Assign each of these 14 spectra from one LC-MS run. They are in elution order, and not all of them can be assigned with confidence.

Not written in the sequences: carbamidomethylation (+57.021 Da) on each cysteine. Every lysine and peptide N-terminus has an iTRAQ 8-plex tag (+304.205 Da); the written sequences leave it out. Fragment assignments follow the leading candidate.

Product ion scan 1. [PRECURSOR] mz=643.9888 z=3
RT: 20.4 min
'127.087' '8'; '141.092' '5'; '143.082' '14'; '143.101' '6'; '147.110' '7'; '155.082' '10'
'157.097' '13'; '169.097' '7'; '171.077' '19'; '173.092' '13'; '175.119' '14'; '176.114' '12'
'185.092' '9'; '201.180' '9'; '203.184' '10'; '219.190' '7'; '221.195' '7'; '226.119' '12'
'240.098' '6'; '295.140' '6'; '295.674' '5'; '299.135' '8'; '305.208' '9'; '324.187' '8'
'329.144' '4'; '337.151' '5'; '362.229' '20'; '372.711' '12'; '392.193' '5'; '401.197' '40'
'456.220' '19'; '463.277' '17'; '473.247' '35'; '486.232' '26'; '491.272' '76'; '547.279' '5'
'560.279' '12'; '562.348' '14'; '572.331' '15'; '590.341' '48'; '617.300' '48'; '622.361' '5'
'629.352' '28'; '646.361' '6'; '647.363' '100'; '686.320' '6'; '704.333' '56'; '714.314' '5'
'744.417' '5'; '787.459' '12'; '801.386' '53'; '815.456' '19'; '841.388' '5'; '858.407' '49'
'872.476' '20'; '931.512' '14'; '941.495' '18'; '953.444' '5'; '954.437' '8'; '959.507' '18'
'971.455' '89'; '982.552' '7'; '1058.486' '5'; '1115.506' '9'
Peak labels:
  127.087 int(GP-28)
  143.082 int(P[Oxidation]G-28)
  155.082 int(GP)
  157.097 int(VG)
  169.097 int(PA)
  171.077 int(P[Oxidation]G)
  175.119 y1
  185.092 int(PS)
  226.119 int(GPA)
  299.135 int(P[Oxidation]GQ)
  329.144 int(AGSP[Oxidation])
  362.229 b1
  392.193 y8-18^2+
  401.197 y8^2+
  456.220 y4-17
  463.277 a2
  473.247 y4
  486.232 y10^2+
  491.272 b2
  560.279 y5
  562.348 a3
  572.331 b3-18
  590.341 b3
  617.300 y6
  629.352 b4-18
  647.363 b4
  686.320 y7-18
  704.333 y7
  744.417 b5
  787.459 a6
  801.386 y8
  815.456 b6
  841.388 y9-17
  858.407 y9
  872.476 b7
  931.512 a8
  941.495 b8-18
  953.444 y10-18
  954.437 y10-17
  959.507 b8
  971.455 y10
  1058.486 y11
  1115.506 y12
Sequence: GEVGPAGSP[Oxidation]GPSGSP[Oxidation]GQR (confidence 75%)
Precursor neutral mass: 1928.945 Da

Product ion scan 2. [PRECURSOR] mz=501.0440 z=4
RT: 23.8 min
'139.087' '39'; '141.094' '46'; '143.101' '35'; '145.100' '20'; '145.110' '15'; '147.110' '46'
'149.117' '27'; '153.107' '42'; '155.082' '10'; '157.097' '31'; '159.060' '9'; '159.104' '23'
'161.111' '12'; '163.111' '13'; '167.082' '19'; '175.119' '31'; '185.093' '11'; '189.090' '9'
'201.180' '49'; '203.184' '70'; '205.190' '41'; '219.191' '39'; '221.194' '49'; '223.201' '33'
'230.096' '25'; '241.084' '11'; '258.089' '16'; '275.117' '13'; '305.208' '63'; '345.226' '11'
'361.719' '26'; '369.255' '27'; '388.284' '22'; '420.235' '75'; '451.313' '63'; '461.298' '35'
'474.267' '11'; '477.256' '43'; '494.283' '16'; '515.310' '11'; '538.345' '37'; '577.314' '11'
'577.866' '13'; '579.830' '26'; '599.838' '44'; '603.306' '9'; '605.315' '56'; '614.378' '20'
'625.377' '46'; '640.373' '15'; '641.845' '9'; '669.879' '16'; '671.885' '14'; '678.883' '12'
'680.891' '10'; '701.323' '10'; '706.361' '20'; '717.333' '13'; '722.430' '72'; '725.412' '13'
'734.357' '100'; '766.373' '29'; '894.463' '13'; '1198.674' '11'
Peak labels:
  305.208 intact tag
  361.719 y4^2+
  420.235 b1
  451.313 y1
  477.256 b2
  538.345 y2
  577.314 a3
  577.866 y5^2+
  605.315 b3
  625.377 y3
  640.373 b6^2+
  706.361 a4
  717.333 b4-17
  722.430 y4
  734.357 b4
Sequence: N[Deamidated]GQEIKPSSK (confidence 99%)
Theoretical neutral mass: 2000.1670 Da; Precursor neutral mass: 2000.147 Da

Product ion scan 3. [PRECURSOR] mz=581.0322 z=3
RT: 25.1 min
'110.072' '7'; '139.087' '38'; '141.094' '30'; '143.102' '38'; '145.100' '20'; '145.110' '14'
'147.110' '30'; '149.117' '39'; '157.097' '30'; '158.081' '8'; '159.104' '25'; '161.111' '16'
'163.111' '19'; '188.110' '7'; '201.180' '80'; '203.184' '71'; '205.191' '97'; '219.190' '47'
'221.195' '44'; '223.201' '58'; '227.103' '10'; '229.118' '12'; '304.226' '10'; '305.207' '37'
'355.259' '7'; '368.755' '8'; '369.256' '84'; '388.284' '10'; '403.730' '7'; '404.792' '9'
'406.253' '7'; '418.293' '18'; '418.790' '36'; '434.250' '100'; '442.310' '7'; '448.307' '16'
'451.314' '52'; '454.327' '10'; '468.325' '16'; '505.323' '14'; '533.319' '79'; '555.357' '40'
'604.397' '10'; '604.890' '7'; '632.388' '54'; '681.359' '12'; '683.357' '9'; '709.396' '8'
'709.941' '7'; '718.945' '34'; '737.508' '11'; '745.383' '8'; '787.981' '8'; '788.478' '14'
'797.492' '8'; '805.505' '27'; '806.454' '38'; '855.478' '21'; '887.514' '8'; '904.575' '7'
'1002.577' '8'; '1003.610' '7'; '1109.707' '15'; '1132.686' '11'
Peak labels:
  406.253 a1
  434.250 b1
  442.310 y2^2+
  451.314 y1
  505.323 a2
  533.319 b2
  555.357 y4^2+
  604.397 a3
  604.890 y5^2+
  632.388 b3
  1109.707 y4
Sequence: EVVPEKK (confidence 40%) / KPVPEEK with an M+2 precursor (confidence 25%)
Precursor neutral mass: 1740.075 Da

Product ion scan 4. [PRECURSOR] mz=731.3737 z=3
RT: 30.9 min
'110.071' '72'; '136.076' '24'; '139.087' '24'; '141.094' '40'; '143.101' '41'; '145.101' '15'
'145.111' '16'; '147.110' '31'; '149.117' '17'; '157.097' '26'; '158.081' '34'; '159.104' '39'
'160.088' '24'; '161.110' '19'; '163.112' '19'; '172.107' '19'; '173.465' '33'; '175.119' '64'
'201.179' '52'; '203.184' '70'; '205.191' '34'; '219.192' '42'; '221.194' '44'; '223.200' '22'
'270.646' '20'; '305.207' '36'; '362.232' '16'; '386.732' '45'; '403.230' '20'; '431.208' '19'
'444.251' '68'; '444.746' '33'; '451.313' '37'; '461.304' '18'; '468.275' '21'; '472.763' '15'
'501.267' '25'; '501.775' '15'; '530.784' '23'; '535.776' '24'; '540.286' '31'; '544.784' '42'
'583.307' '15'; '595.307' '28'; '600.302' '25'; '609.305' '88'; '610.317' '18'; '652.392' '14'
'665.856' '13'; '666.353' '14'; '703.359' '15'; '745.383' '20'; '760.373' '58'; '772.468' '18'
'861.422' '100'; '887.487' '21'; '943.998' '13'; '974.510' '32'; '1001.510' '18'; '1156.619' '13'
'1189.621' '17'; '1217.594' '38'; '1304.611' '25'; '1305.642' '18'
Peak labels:
  110.071 H immonium
  136.076 Y immonium
  175.119 y1
  270.646 y4^2+
  386.732 b4^2+
  403.230 y3
  431.208 y7^2+
  444.251 b5^2+
  472.763 b6^2+
  501.267 b7^2+
  535.776 b8-18^2+
  540.286 y4
  544.784 b8^2+
  600.302 b9-18^2+
  609.305 b9^2+
  665.856 b10^2+
  666.353 b10^2+ isotope
  703.359 y5
  760.373 y6
  772.468 b4
  861.422 y7
  887.487 b5
  974.510 y8
  1217.594 b9
  1304.611 y12
Sequence: RPVDDGGSEITGYHVER with an M+1 precursor (confidence 99%)
Theoretical neutral mass: 2190.0972 Da; Precursor neutral mass: 2191.099 Da (M+1 peak)

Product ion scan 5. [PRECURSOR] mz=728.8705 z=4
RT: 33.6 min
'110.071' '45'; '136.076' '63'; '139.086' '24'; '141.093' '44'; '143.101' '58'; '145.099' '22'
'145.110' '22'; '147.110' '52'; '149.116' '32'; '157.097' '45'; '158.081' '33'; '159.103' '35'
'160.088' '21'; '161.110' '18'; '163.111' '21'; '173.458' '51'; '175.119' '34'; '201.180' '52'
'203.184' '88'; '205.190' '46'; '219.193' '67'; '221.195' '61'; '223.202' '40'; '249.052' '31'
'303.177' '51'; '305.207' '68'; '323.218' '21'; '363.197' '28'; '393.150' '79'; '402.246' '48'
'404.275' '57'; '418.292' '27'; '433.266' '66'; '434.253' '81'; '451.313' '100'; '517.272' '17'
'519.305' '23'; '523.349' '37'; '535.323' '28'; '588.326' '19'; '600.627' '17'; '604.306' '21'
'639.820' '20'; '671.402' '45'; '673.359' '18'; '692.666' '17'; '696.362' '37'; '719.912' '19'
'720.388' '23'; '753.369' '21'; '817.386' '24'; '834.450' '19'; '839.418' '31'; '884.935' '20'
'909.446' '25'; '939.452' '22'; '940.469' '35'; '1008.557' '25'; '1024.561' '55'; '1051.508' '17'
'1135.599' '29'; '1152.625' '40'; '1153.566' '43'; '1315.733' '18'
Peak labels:
  110.071 H immonium
  136.076 Y immonium
  363.197 b4^2+
  434.253 b1
  451.313 y1
  588.326 b3
  671.402 y3
  753.369 b11^2+
  817.386 b12^2+
  834.450 y4
  909.446 b14-18^2+
  1153.566 y17-18^2+
Sequence: EPGHVEESHAQQTTLEYGYK with an M+1 precursor (confidence 90%)
Theoretical neutral mass: 2910.4609 Da; Precursor neutral mass: 2911.453 Da (M+1 peak)

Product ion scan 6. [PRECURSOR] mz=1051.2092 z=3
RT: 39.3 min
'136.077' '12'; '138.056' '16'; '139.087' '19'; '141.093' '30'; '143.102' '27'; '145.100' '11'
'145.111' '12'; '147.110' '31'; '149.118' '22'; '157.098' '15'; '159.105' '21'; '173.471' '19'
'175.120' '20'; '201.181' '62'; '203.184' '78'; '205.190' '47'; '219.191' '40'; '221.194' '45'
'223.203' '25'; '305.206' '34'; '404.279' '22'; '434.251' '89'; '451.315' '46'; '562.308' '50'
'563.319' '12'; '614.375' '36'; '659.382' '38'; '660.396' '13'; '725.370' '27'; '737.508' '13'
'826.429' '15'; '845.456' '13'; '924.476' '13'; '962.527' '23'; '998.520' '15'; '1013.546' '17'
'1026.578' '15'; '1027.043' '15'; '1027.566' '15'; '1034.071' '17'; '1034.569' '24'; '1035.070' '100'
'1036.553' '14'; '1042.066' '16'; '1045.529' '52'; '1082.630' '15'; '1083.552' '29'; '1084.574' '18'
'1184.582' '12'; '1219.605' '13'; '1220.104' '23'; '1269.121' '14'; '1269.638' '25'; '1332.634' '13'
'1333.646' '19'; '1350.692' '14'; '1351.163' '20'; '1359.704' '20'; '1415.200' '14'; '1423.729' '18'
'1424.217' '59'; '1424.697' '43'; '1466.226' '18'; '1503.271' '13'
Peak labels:
  136.077 Y immonium
  434.251 b1
  451.315 y1
  562.308 b2
  614.375 y2
  725.370 b3
  826.429 b4
  924.476 y13-18^2+
  1026.578 y6
  1269.121 b20^2+
Sequence: EQYTTATEGTQVERPENQAVYK with an M+1 precursor (confidence 85%)
Theoretical neutral mass: 3149.6090 Da; Precursor neutral mass: 3150.606 Da (M+1 peak)

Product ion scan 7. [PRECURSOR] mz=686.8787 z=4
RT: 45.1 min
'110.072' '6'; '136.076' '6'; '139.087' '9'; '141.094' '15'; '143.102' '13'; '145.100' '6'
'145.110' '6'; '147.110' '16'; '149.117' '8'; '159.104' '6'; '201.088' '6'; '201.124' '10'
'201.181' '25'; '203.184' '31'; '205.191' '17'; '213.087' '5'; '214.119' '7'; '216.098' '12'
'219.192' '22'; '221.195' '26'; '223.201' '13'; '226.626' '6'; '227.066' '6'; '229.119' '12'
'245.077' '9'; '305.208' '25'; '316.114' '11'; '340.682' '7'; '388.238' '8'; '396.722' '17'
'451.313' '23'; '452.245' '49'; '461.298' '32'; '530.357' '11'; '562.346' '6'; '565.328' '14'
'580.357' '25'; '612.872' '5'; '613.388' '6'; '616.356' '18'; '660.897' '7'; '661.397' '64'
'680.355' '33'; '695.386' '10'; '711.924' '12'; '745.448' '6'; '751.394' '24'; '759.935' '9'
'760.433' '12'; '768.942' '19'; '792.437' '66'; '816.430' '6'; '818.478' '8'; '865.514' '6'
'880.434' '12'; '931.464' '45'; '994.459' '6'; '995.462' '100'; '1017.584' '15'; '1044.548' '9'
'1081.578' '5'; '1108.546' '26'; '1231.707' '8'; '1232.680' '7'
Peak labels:
  201.088 int(AE)
  201.124 int(LD-28)
  213.087 int(PD)
  214.119 int(VN)
  216.098 int(NT)
  227.066 int(ED-18)
  229.119 int(LD)
  245.077 int(ED)
  316.114 int(DAE)
  396.722 y4^2+
  451.313 y1
  452.245 b1
  530.357 int(PK)
  562.346 y2-18
  565.328 b2
  580.357 y2
  612.872 y5^2+
  616.356 b3-64
  661.397 y6^2+
  680.355 b3
  695.386 y3
  711.924 y7^2+
  745.448 int(NTPK)
  751.394 b4
  759.935 y8-18^2+
  760.433 y8-17^2+
  768.942 y8^2+
  792.437 y4
  818.478 y9^2+
  880.434 b5
  931.464 b6-64
  995.462 b6
  1044.548 b7-64
  1081.578 y14-17^2+
  1108.546 b7
Sequence: M[Oxidation]LDAEDIVNTPKPDEK with an M+1 precursor (confidence 99%)
Theoretical neutral mass: 2742.4878 Da; Precursor neutral mass: 2743.486 Da (M+1 peak)

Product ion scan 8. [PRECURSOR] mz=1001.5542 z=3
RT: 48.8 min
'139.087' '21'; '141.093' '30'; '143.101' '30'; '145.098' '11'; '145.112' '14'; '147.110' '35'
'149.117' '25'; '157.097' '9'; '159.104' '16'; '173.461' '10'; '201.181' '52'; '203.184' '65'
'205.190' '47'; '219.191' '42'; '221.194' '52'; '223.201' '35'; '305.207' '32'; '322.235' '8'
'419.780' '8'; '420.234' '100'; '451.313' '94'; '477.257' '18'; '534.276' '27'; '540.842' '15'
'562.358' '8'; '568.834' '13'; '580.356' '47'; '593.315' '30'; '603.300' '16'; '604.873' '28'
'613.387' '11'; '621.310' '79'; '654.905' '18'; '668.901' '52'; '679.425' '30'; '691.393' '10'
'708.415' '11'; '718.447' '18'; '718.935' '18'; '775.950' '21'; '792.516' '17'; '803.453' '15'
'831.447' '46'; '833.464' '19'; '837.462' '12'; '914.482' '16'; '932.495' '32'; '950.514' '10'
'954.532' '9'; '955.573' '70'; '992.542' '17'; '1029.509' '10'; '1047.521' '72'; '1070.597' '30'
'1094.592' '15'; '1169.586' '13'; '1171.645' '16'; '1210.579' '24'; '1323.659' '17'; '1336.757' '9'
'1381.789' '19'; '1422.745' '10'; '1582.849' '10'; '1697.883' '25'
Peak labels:
  419.780 b2^2+
  451.313 y1
  540.842 b4^2+
  580.356 y2
  604.873 b5^2+
  668.901 b6^2+
  691.393 y3-17
  708.415 y3
  718.447 b7^2+
  775.950 b8^2+
  833.464 b9^2+
  837.462 y4
  954.532 b11^2+
  1094.592 y7
Sequence: TKLEQQVDDLEGSLEQEK with an M+1 precursor (confidence 99%)
Theoretical neutral mass: 3000.6383 Da; Precursor neutral mass: 3001.641 Da (M+1 peak)

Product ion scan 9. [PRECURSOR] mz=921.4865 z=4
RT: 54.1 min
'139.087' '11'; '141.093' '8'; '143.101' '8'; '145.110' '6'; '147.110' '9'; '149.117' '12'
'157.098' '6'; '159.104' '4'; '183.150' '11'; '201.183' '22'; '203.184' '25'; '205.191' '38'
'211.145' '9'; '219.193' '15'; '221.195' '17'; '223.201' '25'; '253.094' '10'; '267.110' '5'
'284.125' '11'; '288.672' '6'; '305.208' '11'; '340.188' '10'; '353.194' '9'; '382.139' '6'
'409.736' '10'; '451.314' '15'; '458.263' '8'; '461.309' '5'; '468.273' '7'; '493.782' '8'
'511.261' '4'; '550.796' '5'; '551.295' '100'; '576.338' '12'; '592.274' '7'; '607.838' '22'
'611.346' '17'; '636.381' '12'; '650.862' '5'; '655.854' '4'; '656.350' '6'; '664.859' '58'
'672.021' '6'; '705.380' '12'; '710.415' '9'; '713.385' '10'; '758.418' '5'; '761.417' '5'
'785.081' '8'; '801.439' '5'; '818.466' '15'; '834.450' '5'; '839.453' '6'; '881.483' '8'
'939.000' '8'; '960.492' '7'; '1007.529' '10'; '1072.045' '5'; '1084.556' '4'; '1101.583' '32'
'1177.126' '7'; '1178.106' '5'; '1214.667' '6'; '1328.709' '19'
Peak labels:
  183.150 int(LP-28)
  211.145 int(LP)
  253.094 int(HD)
  267.110 int(EH)
  284.125 int(PAD)
  288.672 b2^2+
  340.188 int(ELP)
  353.194 b3^2+
  409.736 b4^2+
  451.314 y1
  458.263 b5^2+
  461.309 b1
  493.782 b6^2+
  551.295 b7^2+
  576.338 b2
  592.274 int(PLEHD)
  607.838 b8^2+
  611.346 y2
  636.381 y5^2+
  655.854 b9-18^2+
  656.350 b9-17^2+
  664.859 b9^2+
  672.021 y11^3+
  705.380 b3
  710.415 y3
  713.385 b10^2+
  758.418 y7^2+
  761.417 b11-17^2+
  785.081 y14^3+
  801.439 b4-17
  818.466 b4
  834.450 b12^2+
  839.453 y4
  881.483 y9^2+
  939.000 y10^2+
  960.492 b14^2+
  1007.529 y11^2+
  1072.045 y12^2+
  1084.556 b7-17
  1101.583 b7
  1177.126 y14^2+
  1214.667 b8
  1328.709 b9
Sequence: RDELPADLNPLEHDFVEDKEVCK with an M+2 precursor (confidence 99%)
Theoretical neutral mass: 3679.9284 Da; Precursor neutral mass: 3681.917 Da (M+2 peak)

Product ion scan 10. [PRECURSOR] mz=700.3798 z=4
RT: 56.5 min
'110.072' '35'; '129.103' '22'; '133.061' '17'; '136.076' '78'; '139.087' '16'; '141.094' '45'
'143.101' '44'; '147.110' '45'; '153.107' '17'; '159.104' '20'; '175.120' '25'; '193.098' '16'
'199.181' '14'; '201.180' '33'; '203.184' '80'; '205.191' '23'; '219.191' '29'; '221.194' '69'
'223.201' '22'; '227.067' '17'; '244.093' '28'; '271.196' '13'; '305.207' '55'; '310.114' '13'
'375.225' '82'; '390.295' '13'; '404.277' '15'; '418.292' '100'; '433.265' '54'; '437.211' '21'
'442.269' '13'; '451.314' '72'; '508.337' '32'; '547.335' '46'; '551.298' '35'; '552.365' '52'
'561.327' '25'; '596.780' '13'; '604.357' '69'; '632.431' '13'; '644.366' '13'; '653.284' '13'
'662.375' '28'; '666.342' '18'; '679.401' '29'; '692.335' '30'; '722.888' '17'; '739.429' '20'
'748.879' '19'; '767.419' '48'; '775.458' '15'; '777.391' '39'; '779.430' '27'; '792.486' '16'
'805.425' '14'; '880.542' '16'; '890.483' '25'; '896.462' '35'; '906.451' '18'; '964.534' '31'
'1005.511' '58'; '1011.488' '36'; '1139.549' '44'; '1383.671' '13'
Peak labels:
  110.072 H immonium
  136.076 Y immonium
  244.093 int(DQ)
  310.114 int(HGD)
  390.295 a1
  418.292 b1
  451.314 y1
  508.337 y2
  547.335 b2
  551.298 y8^2+
  604.357 b3
  662.375 y4-17
  666.342 y10^2+
  679.401 y4
  722.888 y11^2+
  739.429 a4
  767.419 b4
  775.458 y5-17
  779.430 y12^2+
  792.486 y5
  890.483 y6-17
  896.462 b5
  964.534 y7
  1011.488 b6
  1139.549 b7
Sequence: IEGYEDQVLITEHGDLGNGK with an M+3 precursor (confidence 90%)
Theoretical neutral mass: 2794.4599 Da; Precursor neutral mass: 2797.490 Da (M+3 peak)

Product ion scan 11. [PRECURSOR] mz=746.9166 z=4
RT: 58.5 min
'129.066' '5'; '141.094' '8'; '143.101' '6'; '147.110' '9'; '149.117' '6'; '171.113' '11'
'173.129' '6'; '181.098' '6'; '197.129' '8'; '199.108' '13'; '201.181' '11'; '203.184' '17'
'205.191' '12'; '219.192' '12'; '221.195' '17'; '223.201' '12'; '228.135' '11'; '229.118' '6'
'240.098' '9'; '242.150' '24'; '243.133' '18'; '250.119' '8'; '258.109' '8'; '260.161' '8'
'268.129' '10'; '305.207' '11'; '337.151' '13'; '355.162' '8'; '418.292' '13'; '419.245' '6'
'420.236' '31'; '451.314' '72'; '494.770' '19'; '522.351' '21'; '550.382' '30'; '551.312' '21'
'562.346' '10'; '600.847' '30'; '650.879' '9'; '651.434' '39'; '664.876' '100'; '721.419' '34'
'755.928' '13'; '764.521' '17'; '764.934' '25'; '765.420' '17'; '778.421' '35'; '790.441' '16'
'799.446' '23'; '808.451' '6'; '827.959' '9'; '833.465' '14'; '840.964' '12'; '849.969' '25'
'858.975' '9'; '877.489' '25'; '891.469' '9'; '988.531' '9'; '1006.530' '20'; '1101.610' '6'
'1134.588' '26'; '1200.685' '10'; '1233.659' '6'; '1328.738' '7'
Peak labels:
  171.113 int(TP-28)
  181.098 int(TP-18)
  199.108 int(TP)
  228.135 int(VQ)
  229.118 int(DI)
  242.150 int(QI)
  420.236 b1
  451.314 y1
  494.770 b6^2+
  550.382 y2
  551.312 b7^2+
  600.847 b8^2+
  651.434 y3
  664.876 b9^2+
  721.419 b10^2+
  755.928 b11-18^2+
  764.521 y4
  764.934 b11^2+
  799.446 b12-18^2+
  808.451 b12^2+
  849.969 b13-18^2+
  858.975 b13^2+
  988.531 b6
  1101.610 b7
  1200.685 b8
  1328.738 b9
Sequence: DIRPSDIVQISSTPTSSMLTVK with an M+1 precursor (confidence 99%)
Theoretical neutral mass: 2982.6521 Da; Precursor neutral mass: 2983.637 Da (M+1 peak)

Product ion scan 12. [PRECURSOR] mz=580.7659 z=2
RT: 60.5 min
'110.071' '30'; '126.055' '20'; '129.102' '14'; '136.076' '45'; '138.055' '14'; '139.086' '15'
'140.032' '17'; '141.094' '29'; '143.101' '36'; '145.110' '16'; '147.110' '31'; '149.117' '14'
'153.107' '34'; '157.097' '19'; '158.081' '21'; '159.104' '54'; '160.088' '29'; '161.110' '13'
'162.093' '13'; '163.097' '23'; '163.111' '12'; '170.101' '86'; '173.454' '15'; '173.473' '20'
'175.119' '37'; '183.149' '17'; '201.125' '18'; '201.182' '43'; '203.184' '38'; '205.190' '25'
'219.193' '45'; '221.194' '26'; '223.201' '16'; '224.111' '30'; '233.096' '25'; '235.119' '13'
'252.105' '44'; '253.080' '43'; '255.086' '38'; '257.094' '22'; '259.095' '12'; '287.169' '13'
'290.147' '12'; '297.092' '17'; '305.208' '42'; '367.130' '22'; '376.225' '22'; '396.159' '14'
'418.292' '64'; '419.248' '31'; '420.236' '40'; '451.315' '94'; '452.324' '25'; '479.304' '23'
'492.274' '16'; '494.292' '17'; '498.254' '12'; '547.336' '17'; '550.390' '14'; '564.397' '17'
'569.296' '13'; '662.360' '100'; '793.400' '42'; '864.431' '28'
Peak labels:
  297.092 y2
  305.208 intact tag
  418.292 b1
  547.336 b2
  662.360 b3
  793.400 b4
  864.431 b5
Sequence: IEDMAM[Oxidation]M (confidence 20%) / LEDMAM[Oxidation]M (confidence 20%) / IEDMAMM[Oxidation] (confidence 5%)
Precursor neutral mass: 1159.517 Da

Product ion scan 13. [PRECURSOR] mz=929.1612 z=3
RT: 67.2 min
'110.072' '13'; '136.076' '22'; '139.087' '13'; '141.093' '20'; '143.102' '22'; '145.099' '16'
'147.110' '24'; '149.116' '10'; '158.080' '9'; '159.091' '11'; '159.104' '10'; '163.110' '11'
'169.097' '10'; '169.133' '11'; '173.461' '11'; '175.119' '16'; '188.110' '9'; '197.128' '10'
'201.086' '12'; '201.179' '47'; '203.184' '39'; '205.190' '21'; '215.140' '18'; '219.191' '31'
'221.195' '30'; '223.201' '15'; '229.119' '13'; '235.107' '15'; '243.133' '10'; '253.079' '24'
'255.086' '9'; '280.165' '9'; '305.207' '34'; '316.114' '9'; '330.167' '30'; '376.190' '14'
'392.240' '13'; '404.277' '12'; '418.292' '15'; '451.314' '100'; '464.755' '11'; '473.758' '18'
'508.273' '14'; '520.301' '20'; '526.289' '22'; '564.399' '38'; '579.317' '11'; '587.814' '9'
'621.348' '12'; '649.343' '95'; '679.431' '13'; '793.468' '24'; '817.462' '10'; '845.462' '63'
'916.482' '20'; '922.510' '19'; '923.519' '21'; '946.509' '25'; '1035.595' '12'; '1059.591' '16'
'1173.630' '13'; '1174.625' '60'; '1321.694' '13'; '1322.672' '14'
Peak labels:
  316.114 int(DAE)
  330.167 int(TLD)
  392.240 b1
  451.314 y1
  520.301 b2
  564.399 y2
  621.348 a3
  649.343 b3
  679.431 y3
  793.468 y4
  845.462 b5
  922.510 y5
  923.519 y5 isotope
  946.509 b6
  1035.595 y6
  1059.591 b7
  1174.625 b8
  1321.694 b9
Sequence: SQEPVTLDFLDAELENDIK with an M+1 precursor (confidence 99%)
Theoretical neutral mass: 2783.4690 Da; Precursor neutral mass: 2784.462 Da (M+1 peak)

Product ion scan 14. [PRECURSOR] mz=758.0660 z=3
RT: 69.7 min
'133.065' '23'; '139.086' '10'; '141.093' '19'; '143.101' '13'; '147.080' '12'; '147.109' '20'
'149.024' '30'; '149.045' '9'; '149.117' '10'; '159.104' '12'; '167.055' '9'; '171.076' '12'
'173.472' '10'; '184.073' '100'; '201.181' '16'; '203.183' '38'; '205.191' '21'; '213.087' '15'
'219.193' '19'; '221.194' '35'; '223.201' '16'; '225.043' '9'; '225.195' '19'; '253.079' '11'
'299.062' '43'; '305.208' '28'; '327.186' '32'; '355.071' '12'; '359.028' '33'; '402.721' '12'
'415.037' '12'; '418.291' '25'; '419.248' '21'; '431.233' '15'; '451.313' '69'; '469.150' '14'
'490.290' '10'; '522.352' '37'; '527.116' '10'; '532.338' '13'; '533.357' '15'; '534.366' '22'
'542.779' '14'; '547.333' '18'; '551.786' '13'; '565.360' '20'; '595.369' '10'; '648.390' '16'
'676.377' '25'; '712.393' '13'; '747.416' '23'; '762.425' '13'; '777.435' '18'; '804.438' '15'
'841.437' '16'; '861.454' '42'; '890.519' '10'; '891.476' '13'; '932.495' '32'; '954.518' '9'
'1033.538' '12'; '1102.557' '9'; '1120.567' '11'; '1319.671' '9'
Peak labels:
  305.208 intact tag
  418.291 b1
  451.313 y1
  547.333 b2
  565.360 y2
  648.390 a3
  676.377 b3
  747.416 b4
  804.438 b5
  861.454 b6
  932.495 b7
Sequence: LEEAGGASSVQ[Deamidated]IEMNK (confidence 50%) / LEEAGGASSVQIEMNK with an M+1 precursor (confidence 25%) / LEEAGGASSVQIEMN[Deamidated]K (confidence 10%)
Source protein: Myosin-7 (LOC100736765, A0A8D1U0A1); Residues: 1122-1137; Precursor neutral mass: 2271.176 Da

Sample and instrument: Organism of origin: Sus scrofa domesticus. Experimental condition: run type: fraction series; strain: Duroc x Landrace x Large White crossbred; material: longissimus dorsi skeletal muscle; multiplexed diets: control (1.31% lysine), lysine deficiency (0.83% lysine), lysine rescue, pooled reference; fraction: 8. The protease used was trypsin. The spectra come from Orbitrap Fusion, and fragmentation was by HCD.